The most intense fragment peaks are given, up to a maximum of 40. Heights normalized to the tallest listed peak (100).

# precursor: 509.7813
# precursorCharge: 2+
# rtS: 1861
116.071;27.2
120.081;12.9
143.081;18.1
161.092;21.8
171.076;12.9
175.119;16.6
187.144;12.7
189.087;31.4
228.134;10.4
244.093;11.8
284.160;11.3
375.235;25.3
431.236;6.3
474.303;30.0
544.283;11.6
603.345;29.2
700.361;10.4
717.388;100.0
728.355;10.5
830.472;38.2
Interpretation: STINEVVTR
Probability: 0.99
Modifications: none; Elemental formula: C42H75N13O16; Theoretical neutral mass: 1017.5455 Da; Precursor mass error: +2.5 ppm; Share of listed intensity explained: 78%; Bonds covered: 6 of 8; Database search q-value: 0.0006; From protein: Large ribosomal subunit protein eL31 (rpl-31, Q9U332); Position in protein: 11-19; Protein's organism: Caenorhabditis elegans; Neutral mass: 1017.548 Da; Residues the ladder does not order: S1-T2, V7-T8
Peak identities:
mz,ion
717.388,y6
830.472,y7
189.087,b2
474.303,y4
603.345,y5
375.235,y3
161.092,a2
175.119,y1
171.076,b2-H2O
244.093,int. NE
284.160,b3-H2O
700.361,y6-NH3
228.134,int. IN

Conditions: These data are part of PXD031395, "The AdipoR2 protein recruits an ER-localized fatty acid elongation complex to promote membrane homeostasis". The study covers Caenorhabditis elegans and Homo sapiens. Anti-HA co-immunoprecipitation proteomics to find interaction partners of the membrane fluidity regulators AdipoR2 (HA-tagged, stably expressed in HEK293 cells, with or without palmitic acid) and its C. elegans homolog PAQR-2 (endogenously HA-tagged). Tagged samples were compared with untagged controls in two independent rounds per organism. Experimental condition: material: whole worms; extract: anti-HA immunoprecipitate; method: Q Exactive HF, HCD. Digestion was done with trypsin. MS2 fragmentation method: HCD.